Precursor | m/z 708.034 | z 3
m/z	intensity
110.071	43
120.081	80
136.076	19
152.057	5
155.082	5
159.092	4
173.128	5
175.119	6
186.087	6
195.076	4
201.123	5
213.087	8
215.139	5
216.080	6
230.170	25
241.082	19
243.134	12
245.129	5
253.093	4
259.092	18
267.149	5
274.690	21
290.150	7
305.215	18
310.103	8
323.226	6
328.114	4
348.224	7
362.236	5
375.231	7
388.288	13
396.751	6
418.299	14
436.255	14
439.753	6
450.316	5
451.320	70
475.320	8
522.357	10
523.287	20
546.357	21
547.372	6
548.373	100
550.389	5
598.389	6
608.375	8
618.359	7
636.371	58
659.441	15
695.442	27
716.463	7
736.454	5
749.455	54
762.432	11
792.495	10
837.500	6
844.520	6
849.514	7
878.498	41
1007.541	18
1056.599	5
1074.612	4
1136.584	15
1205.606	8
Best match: [TMTpro]-MSILEEEC[Carbamidomethyl]MFPK[TMTpro]
Confidence: near certain
Calculated mass: 2121.0806 Da; Matched intensity: 63%; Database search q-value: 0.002; Cleavage: one end was not made by the enzyme; Stretches of unproven order: C8-M9
Fragment assignments: y1 (451.320) | y2 (548.373) | y2(2+) (274.690) | y3 (695.442) | y3(2+) (348.224) | b1 (436.255) | b2 (523.287) | b3 (636.371) | b4 (749.455) | b5 (878.498) | b6 (1007.541) | b7 (1136.584) | b3-18 (618.359) | a3 (608.375) | internal SI-28 (173.128) | internal SI (201.123) | internal LE-28 (215.139) | internal EE-18 (241.082) | internal LE (243.134) | internal FP (245.129) | internal EE (259.092) | imm. F (120.081) | tag ion (305.215)

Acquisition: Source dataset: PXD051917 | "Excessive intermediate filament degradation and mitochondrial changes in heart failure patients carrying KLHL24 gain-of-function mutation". The sample was taken from Homo sapiens. Proteolysis: trypsin. MS2 spectra: HCD, acquired on Orbitrap Exploris 480.